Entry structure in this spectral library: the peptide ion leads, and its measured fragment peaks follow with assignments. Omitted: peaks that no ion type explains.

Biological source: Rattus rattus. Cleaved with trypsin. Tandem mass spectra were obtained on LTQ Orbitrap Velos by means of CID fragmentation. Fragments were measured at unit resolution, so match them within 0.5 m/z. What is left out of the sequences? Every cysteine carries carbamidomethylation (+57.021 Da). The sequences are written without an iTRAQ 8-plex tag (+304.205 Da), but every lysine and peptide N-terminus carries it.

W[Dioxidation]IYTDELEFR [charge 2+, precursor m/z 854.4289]
304.28; 40 = y2-H2O,
305.30; 100 = y2-NH3,
322.32; 56 = y2,
495.43; 9 = a1,
523.48; 11 = b1,
564.48; 8 = y4,
608.52; 7 = a2,
636.55; 16 = b2,
637.57; 4 = b2 isotope,
675.57; 4 = y5-H2O,
693.48; 44 = y5,
694.63; 12 = y5 isotope,
799.63; 13 = b3,
800.60; 7 = b3 isotope,
909.58; 19 = y7,
910.63; 8 = y7 isotope,
1015.72; 28 = b5,
1072.70; 20 = y8,
1144.75; 14 = b6,
1185.88; 21 = y9,
1229.81; 4 = a7,
1358.86; 5 = a8,
1386.83; 43 = b8,
1387.98; 27 = b8 isotope
Reliability: 90%

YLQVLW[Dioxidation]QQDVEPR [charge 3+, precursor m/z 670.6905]
272.18; 75 = y2,
383.28; 6 = y3-H2O,
401.26; 73 = y3,
402.29; 10 = y3 isotope,
404.87; 19 = b4++,
461.42; 10 = b5++,
468.30; 27 = b1,
469.30; 5 = b1 isotope,
500.29; 15 = y4,
545.36; 6 = y8++,
570.49; 10 = b6++,
581.38; 18 = b2,
601.94; 12 = y9++,
615.30; 36 = y5,
616.37; 13 = y5 isotope,
642.44; 7 = y10-H2O++,
689.49; 9 = b8-H2O++,
698.66; 29 = b8++,
709.46; 40 = b3,
710.57; 10 = b3 isotope,
743.44; 27 = y6,
744.45; 8 = y6 isotope,
756.16; 72 = b9++,
805.68; 100 = b10++,
808.57; 48 = b4,
809.58; 16 = b4 isotope,
870.25; 72 = b11++,
921.61; 45 = b5,
922.60; 17 = b5 isotope,
1072.53; 6 = y8-NH3,
1073.65; 5 = y8-NH3 isotope,
1089.52; 12 = y8,
1090.61; 9 = y8 isotope,
1139.63; 14 = b6,
1140.62; 10 = b6 isotope,
1202.64; 8 = y9,
1267.69; 10 = b7,
1268.63; 5 = b7 isotope
Reliability: 90%

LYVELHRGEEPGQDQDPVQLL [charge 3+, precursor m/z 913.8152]
418.37; 6 = b1,
569.35; 8 = y5,
581.44; 2 = b2,
608.65; 2 = b7++,
680.45; 3 = b3,
701.61; 9 = b9++,
724.74; 22 = b16+++,
757.15; 11 = b10-H2O++ or b17+++,
766.17; 43 = b10++,
789.94; 13 = b18+++,
809.60; 7 = b4,
810.55; 3 = b4 isotope,
832.79; 73 = b19+++,
870.50; 31 = b20+++,
922.64; 3 = b5,
964.81; 28 = b14++,
1028.79; 10 = b15++,
1086.32; 100 = b16++,
1134.83; 4 = b17++,
1184.36; 29 = b18++,
1209.64; 9 = y11,
1210.62; 7 = y11 isotope,
1530.93; 5 = b10,
1531.84; 3 = b10 isotope
Reliability: 99%